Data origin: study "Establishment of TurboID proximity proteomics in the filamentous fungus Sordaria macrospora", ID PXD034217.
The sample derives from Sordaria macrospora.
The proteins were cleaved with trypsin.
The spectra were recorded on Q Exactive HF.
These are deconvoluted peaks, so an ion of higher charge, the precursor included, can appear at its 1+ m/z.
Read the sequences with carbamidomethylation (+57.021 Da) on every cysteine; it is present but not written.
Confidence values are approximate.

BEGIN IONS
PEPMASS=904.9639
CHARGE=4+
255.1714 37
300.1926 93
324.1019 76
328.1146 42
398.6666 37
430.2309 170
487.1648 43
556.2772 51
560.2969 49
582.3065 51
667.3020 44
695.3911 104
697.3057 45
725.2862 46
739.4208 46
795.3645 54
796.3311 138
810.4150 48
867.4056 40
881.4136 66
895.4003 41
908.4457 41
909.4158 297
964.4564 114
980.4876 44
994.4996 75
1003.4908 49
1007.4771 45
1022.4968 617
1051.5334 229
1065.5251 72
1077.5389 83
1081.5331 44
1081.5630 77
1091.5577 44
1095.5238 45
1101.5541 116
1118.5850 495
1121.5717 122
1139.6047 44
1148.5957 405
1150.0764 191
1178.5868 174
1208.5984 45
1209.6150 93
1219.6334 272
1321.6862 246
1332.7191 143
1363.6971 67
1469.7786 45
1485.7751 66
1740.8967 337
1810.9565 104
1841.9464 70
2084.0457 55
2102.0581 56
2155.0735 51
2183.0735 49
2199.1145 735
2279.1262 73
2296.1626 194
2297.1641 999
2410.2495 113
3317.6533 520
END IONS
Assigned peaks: 667.3020 = y5; 795.3645 = y6 +Q; 908.4457 = y7 +I; 1118.5850 = y9 +PL; 1219.6334 = y10 +T; 1332.7191 = y11 +L; 1469.7786 = y12 +H; 1740.8967 = y15 +PSS; 1841.9464 = y16 +T; 2102.0581 = y18 +PY; 1051.5334 = y18++; 2199.1145 = y19 +P; 2296.1626 = y20 +P; 1148.5957 = y20++; 3317.6533 = y29; 300.1926 = b3 +SLV; 1208.5984 = b11; 1321.6862 = b12 +L; 1101.5541 = y9-NH3; 994.4996 = y17-NH3++; 2084.0457 = y18-H2O; 2279.1262 = y20-NH3; 1065.5251 = b20-H2O++; 328.1146 = internal PDD; 556.2772 = internal PPPYT; 582.3065 = internal PYHAL; 695.3911 = internal PYHALL; 725.2862 = internal PDDPYH
Match: SLVPDDPYHALLPPPYTPSSHLTPLIQSEFER
Conf.: 90%
Mods: none; Mass error: +0.4 ppm; Backbone bonds with an ion: 14 of 31; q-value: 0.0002; Protein: BCAS2 protein (SMACR_03234, A0A8S8ZWN6); Taxon: Sordaria macrospora; Order taken from the database: S1-V3, P4-L11, P15-Y16, P18-S20, P24-L25, S28-R32